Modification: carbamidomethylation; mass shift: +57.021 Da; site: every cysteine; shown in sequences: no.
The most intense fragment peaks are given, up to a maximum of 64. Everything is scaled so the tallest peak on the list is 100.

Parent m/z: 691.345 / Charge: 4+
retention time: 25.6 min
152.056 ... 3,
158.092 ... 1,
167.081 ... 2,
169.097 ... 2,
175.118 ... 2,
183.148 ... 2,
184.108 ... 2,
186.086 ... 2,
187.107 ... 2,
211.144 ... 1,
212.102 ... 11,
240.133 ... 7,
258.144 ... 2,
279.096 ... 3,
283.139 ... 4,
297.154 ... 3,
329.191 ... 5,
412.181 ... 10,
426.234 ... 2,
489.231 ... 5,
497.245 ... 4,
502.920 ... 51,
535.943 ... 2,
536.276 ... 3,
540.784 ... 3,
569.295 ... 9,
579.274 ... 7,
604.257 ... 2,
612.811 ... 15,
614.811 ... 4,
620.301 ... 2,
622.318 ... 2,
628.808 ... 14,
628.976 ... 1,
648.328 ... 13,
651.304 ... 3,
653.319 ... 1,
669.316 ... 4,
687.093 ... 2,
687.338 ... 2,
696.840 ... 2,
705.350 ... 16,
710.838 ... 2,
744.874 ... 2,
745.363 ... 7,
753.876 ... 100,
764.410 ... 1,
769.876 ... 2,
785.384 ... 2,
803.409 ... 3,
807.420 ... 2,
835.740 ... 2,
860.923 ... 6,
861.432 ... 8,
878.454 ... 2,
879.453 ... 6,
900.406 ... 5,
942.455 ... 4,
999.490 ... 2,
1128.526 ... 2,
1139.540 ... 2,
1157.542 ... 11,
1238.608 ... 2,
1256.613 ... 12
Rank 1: EKPAQDPLYDVPNASGGQAGGPQRPGR
Assignment confidence: 0.99
Formula: C117H184N38O40; Calculated mass: 2761.3532 Da; Explained intensity: 91%; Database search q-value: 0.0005; Neutral mass: 2761.351 Da; Stretches of unproven order: E1-K2, P3-A4, Q5-D6, P7-L8, G17-Q23, P25-G26
Peak assignments: 158.092 -> y1-NH3, 169.097 -> b3-H2O++, 175.118 -> y1, 183.148 -> internal PL-CO, 184.108 -> internal PN-CO, 186.086 -> internal NA, 211.144 -> internal PL, 212.102 -> internal PN, 240.133 -> b2-H2O, 258.144 -> b2, 279.096 -> internal YD, 283.139 -> internal PNA, 297.154 -> internal PAQ, 329.191 -> y3, 412.181 -> internal PAQD, 426.234 -> b4, 489.231 -> internal DPLY, 502.920 -> y16+++, 535.943 -> y17+++, 536.276 -> b5-H2O, 540.784 -> y11++, 569.295 -> y12++, 579.274 -> b10++, 612.811 -> y13++, 620.301 -> b11-NH3++, 622.318 -> internal PAQDPL, 628.808 -> b11++, 648.328 -> y14++, 651.304 -> b6-H2O, 669.316 -> b6, 696.840 -> y15-NH3++, 705.350 -> y15++, 744.874 -> y16-H2O++, 745.363 -> y16-NH3++, 753.876 -> y16++, 769.876 -> b14++, 803.409 -> y17++, 807.420 -> y8-NH3, 835.740 -> y25+++, 860.923 -> y18++, 861.432 -> y18++ iso1, 879.453 -> b8, 942.455 -> y19++, 1139.540 -> b23++, 1157.542 -> b10, 1238.608 -> b11-H2O, 1256.613 -> b11

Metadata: Enzyme: trypsin. Fragmentation method: HCD.